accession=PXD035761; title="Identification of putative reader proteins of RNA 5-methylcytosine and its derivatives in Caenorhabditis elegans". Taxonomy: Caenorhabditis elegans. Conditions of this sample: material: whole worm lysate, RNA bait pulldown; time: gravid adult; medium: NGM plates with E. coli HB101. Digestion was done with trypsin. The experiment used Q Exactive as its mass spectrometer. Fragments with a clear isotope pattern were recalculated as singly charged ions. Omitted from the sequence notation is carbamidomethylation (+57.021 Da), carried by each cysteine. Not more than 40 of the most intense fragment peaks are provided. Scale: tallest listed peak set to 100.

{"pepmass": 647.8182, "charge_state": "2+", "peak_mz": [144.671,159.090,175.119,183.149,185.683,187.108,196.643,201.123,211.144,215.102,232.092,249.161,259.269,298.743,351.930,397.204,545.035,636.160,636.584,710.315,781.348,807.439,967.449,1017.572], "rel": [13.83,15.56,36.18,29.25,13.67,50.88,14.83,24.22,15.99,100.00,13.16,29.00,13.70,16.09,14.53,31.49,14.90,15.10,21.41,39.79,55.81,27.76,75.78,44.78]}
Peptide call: DVLSVAFSADN[Deamidated]R
Conf.: 0.85
Molecular formula: C55H87N15O21 | Share of listed intensity explained: 57% | Bonds covered: 5 of 11 | Order not fixed by the main ion series: D1-V2, S4-V5, F7-N11
Matched peaks: 175.12 [y1 +R]; 710.32 [y6]; 781.35 [y7 +A]; 967.45 [y9 +SV]; 215.10 [b2 +DV]; 397.20 [b4-H2O]; 187.11 [a2]; 201.12 [int LS]